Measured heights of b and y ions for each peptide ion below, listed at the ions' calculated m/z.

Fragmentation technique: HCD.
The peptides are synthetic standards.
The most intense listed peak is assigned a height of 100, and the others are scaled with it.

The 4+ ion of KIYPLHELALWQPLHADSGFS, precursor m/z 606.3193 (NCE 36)
106.05=100 y1+
242.19=5 b2+
253.12=10 y2+
376.73=12 b6++
405.25=8 b3+
441.25=27 b7++
497.79=17 b8++
533.31=34 b9++
589.85=18 b10++
614.01=3 b15+++
615.39=6 b5+
676.04=1 b17+++
679.33=6 y12++
682.89=8 b11++
724.05=1 b19+++
746.92=6 b12++
752.45=4 b6+
881.49=2 b7+
920.52=2 b15++
930.43=3 y9+
1013.55=2 b17++
1065.61=5 b9+
1085.58=8 b19++
1178.69=6 b10+
1364.77=1 b11+

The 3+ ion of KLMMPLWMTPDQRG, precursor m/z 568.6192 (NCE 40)
232.14=3 y2+
242.19=3 b2+
286.64=23 y5++
337.17=2 y6++
360.20=100 y3+
373.23=7 b3+
475.23=18 y4+
504.27=19 b4+
572.28=60 y5+
601.32=4 b5+
673.33=24 y6+
714.40=21 b6+
804.37=17 y7+
900.48=10 b7+
990.45=5 y8+
1031.52=1 b8+

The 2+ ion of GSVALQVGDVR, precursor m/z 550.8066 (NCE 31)
145.06=3 b2+
175.12=9 y1+
244.13=23 b3+
274.19=70 y2+
315.17=30 b4+
337.19=5 y6++
389.21=2 y3+
393.73=6 y7++
428.25=8 b5+
429.25=2 y8++
446.24=36 y4+
545.30=58 y5+
556.31=4 b6+
673.36=95 y6+
786.45=89 y7+
857.48=100 y8+
956.55=4 y9+